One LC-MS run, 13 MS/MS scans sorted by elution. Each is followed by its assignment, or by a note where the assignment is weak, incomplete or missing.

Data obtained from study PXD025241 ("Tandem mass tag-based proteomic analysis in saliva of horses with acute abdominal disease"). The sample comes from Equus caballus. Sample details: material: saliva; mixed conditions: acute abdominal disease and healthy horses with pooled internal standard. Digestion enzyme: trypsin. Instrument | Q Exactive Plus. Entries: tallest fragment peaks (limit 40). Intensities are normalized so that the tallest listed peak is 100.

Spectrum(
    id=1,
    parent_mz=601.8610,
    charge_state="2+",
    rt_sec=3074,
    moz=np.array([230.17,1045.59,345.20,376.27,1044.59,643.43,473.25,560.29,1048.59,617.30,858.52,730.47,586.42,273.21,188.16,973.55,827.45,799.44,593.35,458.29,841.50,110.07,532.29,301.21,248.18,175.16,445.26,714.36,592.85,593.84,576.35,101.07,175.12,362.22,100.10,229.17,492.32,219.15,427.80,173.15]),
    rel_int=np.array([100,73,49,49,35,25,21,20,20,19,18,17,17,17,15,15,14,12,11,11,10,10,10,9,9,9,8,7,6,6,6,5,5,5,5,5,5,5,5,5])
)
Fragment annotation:
y1	376.27
y3	586.42
y4	643.43
y5	730.47
y6	858.52
b1	345.20
b2	473.25
b3	560.29
b4	617.30
b5	714.36
b6	827.45
y6-NH3	841.50
a2	445.26
a3	532.29
a6	799.44
precursor-H2O++	592.85
precursor-NH3++	593.35
Imm-Q	101.07
tag ion	230.17
Best hit: [+229.1629]-DQSGPIK[+229.1629] - 0.85; or something else - 0.15
Theoretical neutral mass: 1201.7072 Da; Intensity explained: 60%; Bonds covered: 6 of 6; Measured neutral mass: 1201.707 Da

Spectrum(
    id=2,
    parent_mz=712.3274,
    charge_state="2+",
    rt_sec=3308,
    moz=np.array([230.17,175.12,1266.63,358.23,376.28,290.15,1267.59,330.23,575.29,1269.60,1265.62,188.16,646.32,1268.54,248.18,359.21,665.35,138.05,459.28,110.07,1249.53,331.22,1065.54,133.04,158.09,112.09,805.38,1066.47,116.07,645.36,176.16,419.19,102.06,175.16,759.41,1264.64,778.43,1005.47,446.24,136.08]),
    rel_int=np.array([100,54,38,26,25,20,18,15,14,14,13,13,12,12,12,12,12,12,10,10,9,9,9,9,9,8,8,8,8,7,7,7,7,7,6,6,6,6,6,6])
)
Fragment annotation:
y1	175.12
y2	290.15
y3	419.19
b1	358.23
b2	459.28
b3	645.36
b4	805.38
b6	1005.47
b8	1249.53
y1-NH3	158.09
a1	330.23
Imm-E	102.06
Imm-R-NH3	112.09
Imm-C(cam)	133.04
tag ion	230.17
Best hit: [+229.1629]-QTWC[+57.0215]AEEDR - 0.95
Theoretical neutral mass: 1422.6401 Da; Intensity explained: 50%; Bonds covered: 7 of 8; Measured neutral mass: 1422.640 Da

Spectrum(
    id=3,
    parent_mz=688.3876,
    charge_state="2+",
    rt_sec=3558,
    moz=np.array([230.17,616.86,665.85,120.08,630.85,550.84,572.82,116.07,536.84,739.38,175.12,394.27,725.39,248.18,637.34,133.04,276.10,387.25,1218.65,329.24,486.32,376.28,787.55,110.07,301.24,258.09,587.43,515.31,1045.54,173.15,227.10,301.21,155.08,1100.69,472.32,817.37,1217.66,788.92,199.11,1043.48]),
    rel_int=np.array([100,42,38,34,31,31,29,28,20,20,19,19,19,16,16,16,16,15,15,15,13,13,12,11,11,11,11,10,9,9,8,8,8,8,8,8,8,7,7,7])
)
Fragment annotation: none
Best hit: unknown
Measured neutral mass: 1374.761 Da

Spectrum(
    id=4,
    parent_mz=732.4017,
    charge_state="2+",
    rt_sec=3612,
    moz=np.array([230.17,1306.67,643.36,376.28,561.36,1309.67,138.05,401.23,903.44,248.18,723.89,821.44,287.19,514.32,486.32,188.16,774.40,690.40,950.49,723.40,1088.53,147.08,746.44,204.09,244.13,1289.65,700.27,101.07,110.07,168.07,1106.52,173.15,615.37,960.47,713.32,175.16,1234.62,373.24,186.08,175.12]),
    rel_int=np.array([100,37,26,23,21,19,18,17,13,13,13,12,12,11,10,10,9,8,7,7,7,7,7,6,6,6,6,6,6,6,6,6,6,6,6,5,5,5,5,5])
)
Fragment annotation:
y1	376.28
y3	561.36
y4	690.40
y5	821.44
y6	950.49
b1	287.19
b2	401.23
b3	514.32
b4	643.36
b5	774.40
b6	903.44
b7	960.47
b8	1088.53
a2	373.24
a3	486.32
a4	615.37
precursor-H2O++	723.40
precursor-NH3++	723.89
Imm-Q	101.07
tag ion	230.17
Best hit: [+229.1629]-GNLEMEGQK[+229.1629] - 0.99
Theoretical neutral mass: 1462.7856 Da; Intensity explained: 63%; Bonds covered: 8 of 8; Measured neutral mass: 1462.789 Da

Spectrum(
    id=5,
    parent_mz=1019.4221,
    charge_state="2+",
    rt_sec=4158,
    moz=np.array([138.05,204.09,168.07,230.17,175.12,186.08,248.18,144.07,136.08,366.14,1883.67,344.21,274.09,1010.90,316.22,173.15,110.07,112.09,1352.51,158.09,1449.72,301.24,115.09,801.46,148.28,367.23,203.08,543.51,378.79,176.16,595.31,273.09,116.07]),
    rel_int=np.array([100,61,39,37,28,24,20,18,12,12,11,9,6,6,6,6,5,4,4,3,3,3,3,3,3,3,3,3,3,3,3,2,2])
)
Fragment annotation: none
Best hit: unknown
Measured neutral mass: 2036.830 Da

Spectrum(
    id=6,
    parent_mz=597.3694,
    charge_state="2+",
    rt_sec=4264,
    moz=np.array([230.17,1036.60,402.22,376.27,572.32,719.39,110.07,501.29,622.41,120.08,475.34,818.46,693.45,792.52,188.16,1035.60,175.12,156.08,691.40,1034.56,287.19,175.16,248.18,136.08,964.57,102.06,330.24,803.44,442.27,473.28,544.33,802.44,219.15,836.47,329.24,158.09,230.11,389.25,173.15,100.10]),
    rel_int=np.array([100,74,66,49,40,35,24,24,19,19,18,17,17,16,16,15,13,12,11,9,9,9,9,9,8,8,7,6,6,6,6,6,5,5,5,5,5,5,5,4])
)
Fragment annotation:
y1	376.27
y2	475.34
y3	622.41
y4	693.45
y5	792.52
b1	287.19
b2	402.22
b3	501.29
b4	572.32
b5	719.39
b6	818.46
a4	544.33
a5	691.40
Imm-F	120.08
tag ion	230.17
Best hit: [+229.1629]-GDVAFVK[+229.1629] - 0.90
Theoretical neutral mass: 1192.7222 Da; Intensity explained: 62%; Bonds covered: 6 of 6; Measured neutral mass: 1192.724 Da

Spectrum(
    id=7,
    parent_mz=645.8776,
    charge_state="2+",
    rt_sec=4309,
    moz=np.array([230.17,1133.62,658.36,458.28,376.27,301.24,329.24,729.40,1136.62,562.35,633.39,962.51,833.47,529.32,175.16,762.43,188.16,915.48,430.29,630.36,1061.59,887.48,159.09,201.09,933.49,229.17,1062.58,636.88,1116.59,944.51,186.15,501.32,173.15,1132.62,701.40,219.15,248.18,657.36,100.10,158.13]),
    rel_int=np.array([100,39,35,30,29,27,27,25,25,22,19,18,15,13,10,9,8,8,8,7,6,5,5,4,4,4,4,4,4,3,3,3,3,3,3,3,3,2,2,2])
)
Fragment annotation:
y1	376.27
y2	562.35
y3	633.39
y4	762.43
y5	833.47
y6	962.51
b1	329.24
b2	458.28
b3	529.32
b4	658.36
b5	729.40
b6	915.48
y6-H2O	944.51
a1	301.24
a2	430.29
a3	501.32
a4	630.36
a5	701.40
a6	887.48
precursor-H2O++	636.88
EA internal	201.09
Imm-W	159.09
tag ion	230.17
Best hit: [+229.1629]-VEAEAWK[+229.1629] - 0.90
Theoretical neutral mass: 1289.7385 Da; Intensity explained: 77%; Bonds covered: 6 of 6; Measured neutral mass: 1289.741 Da

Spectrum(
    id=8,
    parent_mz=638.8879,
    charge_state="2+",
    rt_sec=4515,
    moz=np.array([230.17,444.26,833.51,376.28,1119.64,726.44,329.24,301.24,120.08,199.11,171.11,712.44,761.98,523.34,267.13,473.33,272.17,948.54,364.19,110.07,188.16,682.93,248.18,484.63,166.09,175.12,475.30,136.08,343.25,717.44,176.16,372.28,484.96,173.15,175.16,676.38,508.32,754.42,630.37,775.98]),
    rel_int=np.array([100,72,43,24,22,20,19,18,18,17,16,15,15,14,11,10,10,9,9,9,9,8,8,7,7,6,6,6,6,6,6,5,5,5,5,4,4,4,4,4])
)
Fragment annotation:
y1	376.28
y2	523.34
y5	833.51
y6	948.54
b1	329.24
b2	444.26
b5	754.42
a1	301.24
precursor-NH3++	630.37
Imm-F	120.08
tag ion	230.17
Best hit: [+229.1629]-VDPVNFK[+229.1629] - 0.30; or something else - 0.70
Measured neutral mass: 1275.761 Da

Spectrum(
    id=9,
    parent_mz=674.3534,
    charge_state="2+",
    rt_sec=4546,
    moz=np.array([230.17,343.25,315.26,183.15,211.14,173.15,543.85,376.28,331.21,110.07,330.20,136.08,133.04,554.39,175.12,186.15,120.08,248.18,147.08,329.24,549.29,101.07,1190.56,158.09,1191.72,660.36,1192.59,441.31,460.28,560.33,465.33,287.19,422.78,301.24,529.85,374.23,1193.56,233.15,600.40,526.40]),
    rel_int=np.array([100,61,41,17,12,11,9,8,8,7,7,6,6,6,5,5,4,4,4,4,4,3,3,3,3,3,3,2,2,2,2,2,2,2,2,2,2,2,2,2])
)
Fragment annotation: none
Best hit: no peptide assigned
Measured neutral mass: 1346.692 Da

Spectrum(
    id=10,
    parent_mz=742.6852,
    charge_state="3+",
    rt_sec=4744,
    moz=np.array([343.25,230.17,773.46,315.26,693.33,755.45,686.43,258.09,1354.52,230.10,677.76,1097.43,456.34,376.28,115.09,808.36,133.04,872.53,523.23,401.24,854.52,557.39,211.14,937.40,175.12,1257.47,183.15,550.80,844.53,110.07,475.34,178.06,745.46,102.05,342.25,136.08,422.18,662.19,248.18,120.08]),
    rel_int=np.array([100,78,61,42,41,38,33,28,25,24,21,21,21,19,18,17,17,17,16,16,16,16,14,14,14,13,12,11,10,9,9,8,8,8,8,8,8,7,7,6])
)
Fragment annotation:
y1	175.12
y3	422.18
y4	523.23
y6	693.33
y7	808.36
y8	937.40
y9	1097.43
y10	1257.47
y11	1354.52
y11++	677.76
b1	343.25
b2	456.34
b3	557.39
b4	686.43
b5	773.46
b6	872.53
b5-H2O	755.45
b6-H2O	854.52
a1	315.26
a5	745.46
a6	844.53
PC[+57.0215]-CO internal	230.10
PC[+57.0215] internal	258.09
PC[+57.0215]C[+57.0215]ED internal	662.19
Imm-E	102.05
Imm-C(cam)	133.04
tag ion	230.17
Best hit: [+229.1629]-ILTESVPC[+57.0215]C[+57.0215]EDGLTC[+57.0215]SR - 0.99
Theoretical neutral mass: 2225.0329 Da; Intensity explained: 83%; Bonds covered: 14 of 16; Measured neutral mass: 2225.034 Da

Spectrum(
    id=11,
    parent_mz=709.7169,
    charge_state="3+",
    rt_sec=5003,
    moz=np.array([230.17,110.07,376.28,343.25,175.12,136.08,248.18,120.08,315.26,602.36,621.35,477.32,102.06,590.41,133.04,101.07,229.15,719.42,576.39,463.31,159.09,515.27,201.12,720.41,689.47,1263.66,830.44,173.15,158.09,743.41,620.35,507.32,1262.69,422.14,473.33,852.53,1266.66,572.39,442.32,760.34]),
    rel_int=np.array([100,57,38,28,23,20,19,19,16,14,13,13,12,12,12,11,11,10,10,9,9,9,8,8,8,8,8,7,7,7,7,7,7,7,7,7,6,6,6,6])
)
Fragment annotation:
y1	376.28
y2	463.31
y3	576.39
y4	689.47
y5	852.53
b1	343.25
b3	620.35
b4	719.42
b3-H2O	602.36
a1	315.26
Imm-H	110.07
Imm-C(cam)	133.04
Imm-Y	136.08
tag ion	230.17
Best hit: [+229.1629]-LYNVHGDC[+57.0215]SYILSK[+229.1629] - 0.98
Theoretical neutral mass: 2126.1236 Da; Intensity explained: 57%; Bonds covered: 8 of 13; Measured neutral mass: 2126.129 Da

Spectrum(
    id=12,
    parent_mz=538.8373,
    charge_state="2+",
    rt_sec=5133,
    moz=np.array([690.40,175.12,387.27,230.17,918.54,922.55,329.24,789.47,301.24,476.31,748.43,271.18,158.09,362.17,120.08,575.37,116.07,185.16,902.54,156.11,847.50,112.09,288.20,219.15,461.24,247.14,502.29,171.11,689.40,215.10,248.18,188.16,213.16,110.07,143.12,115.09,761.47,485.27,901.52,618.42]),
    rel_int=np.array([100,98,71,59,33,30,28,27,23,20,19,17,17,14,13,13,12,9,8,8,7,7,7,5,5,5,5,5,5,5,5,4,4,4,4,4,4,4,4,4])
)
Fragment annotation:
y1	175.12
y2	288.20
y3	387.27
y4	502.29
y6	748.43
b1	329.24
b2	476.31
b3	575.37
b4	690.40
b5	789.47
y1-NH3	158.09
y2-NH3	271.18
y4-NH3	485.27
a1	301.24
a5	761.47
VI-CO internal	185.16
VI internal	213.16
VD internal	215.10
FV-CO internal	219.15
FV internal	247.14
FVD internal	362.17
FVDV internal	461.24
Imm-R-NH3	112.09
Imm-F	120.08
tag ion	230.17
Best hit: [+229.1629]-VFVDVIR - 0.85; or something else - 0.15
Theoretical neutral mass: 1075.6593 Da; Intensity explained: 81%; Bonds covered: 6 of 6; Measured neutral mass: 1075.660 Da

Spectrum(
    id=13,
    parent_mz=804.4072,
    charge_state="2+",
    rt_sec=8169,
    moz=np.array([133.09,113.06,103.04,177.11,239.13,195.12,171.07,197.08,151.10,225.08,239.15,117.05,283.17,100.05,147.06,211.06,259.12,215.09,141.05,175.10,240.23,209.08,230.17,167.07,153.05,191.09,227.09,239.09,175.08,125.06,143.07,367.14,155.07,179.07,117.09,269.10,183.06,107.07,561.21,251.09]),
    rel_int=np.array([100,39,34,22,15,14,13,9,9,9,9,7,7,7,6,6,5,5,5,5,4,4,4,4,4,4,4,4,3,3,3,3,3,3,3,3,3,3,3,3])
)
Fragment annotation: none
Best hit: no confident match
Measured neutral mass: 1606.800 Da